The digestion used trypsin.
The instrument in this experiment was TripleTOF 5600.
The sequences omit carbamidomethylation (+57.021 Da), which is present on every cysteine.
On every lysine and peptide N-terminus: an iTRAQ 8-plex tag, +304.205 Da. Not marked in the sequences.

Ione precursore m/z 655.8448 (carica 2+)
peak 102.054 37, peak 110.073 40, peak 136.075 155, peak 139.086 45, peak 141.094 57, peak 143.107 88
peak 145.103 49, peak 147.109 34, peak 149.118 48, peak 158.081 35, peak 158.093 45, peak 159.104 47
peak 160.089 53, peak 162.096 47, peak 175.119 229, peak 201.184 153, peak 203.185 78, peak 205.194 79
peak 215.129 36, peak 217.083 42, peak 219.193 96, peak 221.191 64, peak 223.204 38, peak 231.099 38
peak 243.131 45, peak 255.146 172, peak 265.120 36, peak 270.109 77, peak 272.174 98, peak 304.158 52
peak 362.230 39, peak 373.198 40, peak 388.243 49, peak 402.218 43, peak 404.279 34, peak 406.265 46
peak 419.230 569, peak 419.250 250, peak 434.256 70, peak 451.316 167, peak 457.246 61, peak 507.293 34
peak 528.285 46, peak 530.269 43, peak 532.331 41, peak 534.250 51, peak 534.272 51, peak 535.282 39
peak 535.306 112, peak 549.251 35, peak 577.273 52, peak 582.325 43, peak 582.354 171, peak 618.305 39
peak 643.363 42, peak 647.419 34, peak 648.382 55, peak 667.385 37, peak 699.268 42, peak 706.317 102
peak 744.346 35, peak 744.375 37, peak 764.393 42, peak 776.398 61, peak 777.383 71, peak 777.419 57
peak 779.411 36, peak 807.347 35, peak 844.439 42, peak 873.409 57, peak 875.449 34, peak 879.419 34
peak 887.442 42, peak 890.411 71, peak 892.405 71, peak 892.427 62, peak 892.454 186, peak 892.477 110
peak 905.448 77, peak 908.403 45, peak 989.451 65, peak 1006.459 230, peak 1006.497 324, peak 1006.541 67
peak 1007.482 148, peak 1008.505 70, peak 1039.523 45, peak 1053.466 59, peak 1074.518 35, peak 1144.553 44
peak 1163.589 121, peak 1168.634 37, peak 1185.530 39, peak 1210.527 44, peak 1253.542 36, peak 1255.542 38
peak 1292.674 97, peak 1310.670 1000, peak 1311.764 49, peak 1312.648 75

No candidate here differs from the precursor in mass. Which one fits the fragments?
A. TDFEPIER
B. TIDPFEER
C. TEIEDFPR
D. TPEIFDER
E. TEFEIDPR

The answer is C.

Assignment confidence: 99%
Explained peaks: {"y1": 175.119, "y2": 272.174, "y4": 534.272, "y6": 776.398, "y7": 905.448, "b1": 406.265, "b2": 535.306, "b3": 648.382, "b4": 777.419, "b5": 892.454, "b6": 1039.523, "y1-NH3": 158.093, "y2-NH3": 255.146, "y3-NH3": 402.218, "y7-H2O": 887.442, "imm. E": 102.054}